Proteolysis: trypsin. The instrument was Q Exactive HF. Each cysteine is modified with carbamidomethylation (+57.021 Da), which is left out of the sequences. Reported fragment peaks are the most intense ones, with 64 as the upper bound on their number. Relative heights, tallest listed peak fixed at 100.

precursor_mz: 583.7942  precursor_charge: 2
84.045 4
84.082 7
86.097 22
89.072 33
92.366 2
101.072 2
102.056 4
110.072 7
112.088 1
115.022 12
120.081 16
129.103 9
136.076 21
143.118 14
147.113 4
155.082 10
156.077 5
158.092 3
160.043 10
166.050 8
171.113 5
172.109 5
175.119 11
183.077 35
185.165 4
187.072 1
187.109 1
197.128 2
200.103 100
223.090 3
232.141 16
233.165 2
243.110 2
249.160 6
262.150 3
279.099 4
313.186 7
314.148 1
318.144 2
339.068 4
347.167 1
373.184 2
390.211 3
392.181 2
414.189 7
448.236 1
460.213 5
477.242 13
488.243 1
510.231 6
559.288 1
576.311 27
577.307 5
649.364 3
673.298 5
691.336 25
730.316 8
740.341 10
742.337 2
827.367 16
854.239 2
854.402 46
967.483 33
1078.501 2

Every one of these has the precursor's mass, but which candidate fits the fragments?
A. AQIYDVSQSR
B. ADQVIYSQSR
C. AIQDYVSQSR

A.

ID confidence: 0.99
Fragment assignments:
200.103: b(2)
854.402: y(7)
183.077: b(2)-NH3
967.483: y(8)
576.311: y(5)
691.336: y(6)
86.097: imm L/I
136.076: imm Y
477.242: y(4)
175.119: y(1)
313.186: b(3)
172.109: a(2)
460.213: y(4)-NH3
84.045: imm Q-NH3
279.099: int YD
390.211: y(3)
262.150: y(2)
158.092: y(1)-NH3
392.181: int IYD
101.072: imm Q
373.184: y(3)-NH3
559.288: y(5)-NH3
112.088: imm R-NH3
187.109: int VS